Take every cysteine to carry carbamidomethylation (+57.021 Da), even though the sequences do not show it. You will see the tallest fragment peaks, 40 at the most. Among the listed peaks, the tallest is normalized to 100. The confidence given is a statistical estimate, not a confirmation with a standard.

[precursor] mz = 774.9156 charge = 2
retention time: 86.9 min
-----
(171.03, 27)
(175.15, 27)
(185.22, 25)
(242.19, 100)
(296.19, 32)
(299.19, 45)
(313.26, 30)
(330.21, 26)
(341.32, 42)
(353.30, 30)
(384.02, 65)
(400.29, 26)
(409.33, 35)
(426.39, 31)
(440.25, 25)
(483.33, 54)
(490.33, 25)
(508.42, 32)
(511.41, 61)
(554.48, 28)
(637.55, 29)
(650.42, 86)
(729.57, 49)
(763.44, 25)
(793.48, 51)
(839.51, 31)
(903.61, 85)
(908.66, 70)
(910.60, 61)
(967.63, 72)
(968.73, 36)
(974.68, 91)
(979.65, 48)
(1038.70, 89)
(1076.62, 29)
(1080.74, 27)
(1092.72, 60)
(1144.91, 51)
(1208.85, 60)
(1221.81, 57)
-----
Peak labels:
175.15,y1 +R
650.42,y6
763.44,y7 +I
910.60,y8 +M(+15.99)
967.63,y9 +G
1038.70,y10 +A
1208.85,y12 +GL
242.19,b3 +AGL
341.32,b4 +V
511.41,b6 +GL
313.26,a4
554.48,a7
968.73,y9 M+1
ID: AGLVGLAGM(+15.99)IGSAM(+15.99)LR
Assignment confidence: 0.99
Other candidates: none found
Molecular formula: C65H117N19O20S2; Mass error: +0.2 ppm; Explained intensity: 38%; Backbone bonds with an ion: 8 of 15; Organism: Deinococcus radiodurans; Neutral mass: 1547.817 Da; Order taken from the database: A1-L3, G5-L6, G11-L15

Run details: Enzymatic digestion was performed using trypsin. Peptides were fragmented with HCD. Expect fragment mass errors of up to 0.5 m/z.